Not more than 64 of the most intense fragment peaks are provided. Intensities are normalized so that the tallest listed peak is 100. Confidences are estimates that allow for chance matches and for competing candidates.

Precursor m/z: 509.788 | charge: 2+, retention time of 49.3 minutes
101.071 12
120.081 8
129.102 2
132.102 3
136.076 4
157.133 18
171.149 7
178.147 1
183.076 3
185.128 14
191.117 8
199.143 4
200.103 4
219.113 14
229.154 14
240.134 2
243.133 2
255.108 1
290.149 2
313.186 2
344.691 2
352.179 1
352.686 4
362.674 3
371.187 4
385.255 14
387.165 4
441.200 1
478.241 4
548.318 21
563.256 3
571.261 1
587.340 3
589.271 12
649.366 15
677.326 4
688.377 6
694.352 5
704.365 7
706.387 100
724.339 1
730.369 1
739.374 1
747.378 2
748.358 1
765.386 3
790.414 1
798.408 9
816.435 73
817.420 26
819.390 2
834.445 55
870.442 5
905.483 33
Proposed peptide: LAQGTYRPL
ID confidence: 99%
Lower-ranked matches: none
Modified residues: none
Calculated monoisotopic mass: 1017.5607 Da
Intensity explained: 77%
Bonds covered: 8 of 8
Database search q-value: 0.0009
Ion assignments: 132.10 -> y1 | 229.15 -> y2 | 385.26 -> y3 | 548.32 -> y4 | 649.37 -> y5 | 706.39 -> y6 | 834.45 -> y7 | 905.48 -> y8 | 185.13 -> b2 | 313.19 -> b3 | 790.41 -> b7 | 688.38 -> y6-H2O | 344.69 -> y6-H2O²⁺ | 816.44 -> y7-H2O | 817.42 -> y7-NH3 | 870.44 -> b8-NH3 | 157.13 -> a2 | 200.10 -> internal AQ | 478.24 -> internal GTYR | 101.07 -> imm(Q) | 136.08 -> imm(Y)

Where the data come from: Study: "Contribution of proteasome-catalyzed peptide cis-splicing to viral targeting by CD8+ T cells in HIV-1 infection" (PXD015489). Sampled organism(s): Homo sapiens. Digestion enzyme: none used. MS instrument: Orbitrap Fusion Lumos.